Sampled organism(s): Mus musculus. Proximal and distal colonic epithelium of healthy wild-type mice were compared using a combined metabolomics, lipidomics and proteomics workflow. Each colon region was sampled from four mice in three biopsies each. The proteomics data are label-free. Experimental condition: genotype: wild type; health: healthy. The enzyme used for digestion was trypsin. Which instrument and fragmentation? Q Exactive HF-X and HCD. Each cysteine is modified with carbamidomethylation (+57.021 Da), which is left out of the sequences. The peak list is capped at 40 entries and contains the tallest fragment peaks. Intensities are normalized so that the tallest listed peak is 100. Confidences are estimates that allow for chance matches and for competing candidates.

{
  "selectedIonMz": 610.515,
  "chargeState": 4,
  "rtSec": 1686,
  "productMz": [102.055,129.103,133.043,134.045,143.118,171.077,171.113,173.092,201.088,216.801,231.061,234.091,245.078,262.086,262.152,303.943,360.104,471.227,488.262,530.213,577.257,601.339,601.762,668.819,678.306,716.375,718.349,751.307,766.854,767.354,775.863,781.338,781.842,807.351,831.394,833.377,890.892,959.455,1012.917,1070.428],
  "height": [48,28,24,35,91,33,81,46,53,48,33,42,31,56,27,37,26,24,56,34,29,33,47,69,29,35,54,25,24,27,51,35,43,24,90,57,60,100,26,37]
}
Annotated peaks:
102.055  imm(E)
262.152  y2
577.257  y5
678.306  y6
781.338  b16++
781.842  b16++ 13C
807.351  y7
Peptide call: LQADDHRDPGGNGGNGAETAEDSR (prob. 60%); else none of these (prob. 40%)
Apparently also in the isolation window: CTQDDINQAR (2+), giving b2 262.086, y4 488.262, y5 601.339, y7 831.394, y8 959.455